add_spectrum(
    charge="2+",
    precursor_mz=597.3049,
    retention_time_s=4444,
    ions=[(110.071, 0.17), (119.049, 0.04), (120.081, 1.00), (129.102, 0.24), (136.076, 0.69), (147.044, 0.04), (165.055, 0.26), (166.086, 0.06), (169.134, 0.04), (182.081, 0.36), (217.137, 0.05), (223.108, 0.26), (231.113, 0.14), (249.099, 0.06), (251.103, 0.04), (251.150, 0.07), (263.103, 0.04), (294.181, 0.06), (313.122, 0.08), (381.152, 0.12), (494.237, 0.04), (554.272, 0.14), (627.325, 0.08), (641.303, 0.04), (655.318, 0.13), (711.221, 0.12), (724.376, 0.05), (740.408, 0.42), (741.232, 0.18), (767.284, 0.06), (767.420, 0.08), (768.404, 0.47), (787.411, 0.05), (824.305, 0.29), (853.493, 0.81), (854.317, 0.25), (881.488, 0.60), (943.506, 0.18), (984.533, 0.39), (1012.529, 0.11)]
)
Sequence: SYFRTLLMY [0.99]
Modifications: none; Share of listed intensity explained: 69%; Protein's organism: Homo sapiens; Order not shown by the fragments: S1-Y2, F3-R4
Explained peaks: {"120.08": "imm. F", "136.08": "imm. Y", "182.08": "y1", "223.11": "a2", "251.10": "b2", "313.12": "y2", "554.27": "b4", "627.33": "a5", "655.32": "b5", "740.41": "a6", "768.40": "b6", "853.49": "a7", "881.49": "b7", "943.51": "y7", "984.53": "a8", "1012.53": "b8"}

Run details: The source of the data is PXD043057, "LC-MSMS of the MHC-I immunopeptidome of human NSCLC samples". Species of origin: Homo sapiens. Sample conditions: material: lung tumor tissue; clinical group: non-small cell lung carcinoma; extract: MHC class I immunoprecipitation (W6/32), eluted peptides. No enzymatic digestion preceded the measurement of these peptides. The data come from orbitrap.